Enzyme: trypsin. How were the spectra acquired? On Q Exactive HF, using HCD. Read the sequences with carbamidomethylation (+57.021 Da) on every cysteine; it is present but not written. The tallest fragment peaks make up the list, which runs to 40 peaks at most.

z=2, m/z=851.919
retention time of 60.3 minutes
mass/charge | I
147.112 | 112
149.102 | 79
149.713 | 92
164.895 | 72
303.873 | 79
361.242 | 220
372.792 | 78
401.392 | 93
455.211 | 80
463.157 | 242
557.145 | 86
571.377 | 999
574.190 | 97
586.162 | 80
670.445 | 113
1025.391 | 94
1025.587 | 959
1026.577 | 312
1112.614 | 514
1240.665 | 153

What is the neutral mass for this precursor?
Using (m/z − 1.00728) × 2, the mass is 1701.823 Da.

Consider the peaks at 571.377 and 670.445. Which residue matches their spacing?
The spacing comes out at 99.068. That corresponds to valine (V), residue mass 99.068.

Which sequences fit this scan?
  SNNM[+15.9949]QSPEEVPITLK [99%]

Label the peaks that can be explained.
{"571.377": "y5", "1025.587": "y9", "1112.614": "y10", "463.157": "b4", "361.242": "y3", "1240.665": "y11", "670.445": "y6", "147.112": "y1", "574.190": "b5-17", "455.211": "int(PEEV)"}

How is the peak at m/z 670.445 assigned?
For m/z 670.445, the assignment is y6: the last 6 residues (VPITLK), charge 1+.

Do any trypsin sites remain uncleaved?
The peptide contains none.

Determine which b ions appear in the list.
b4.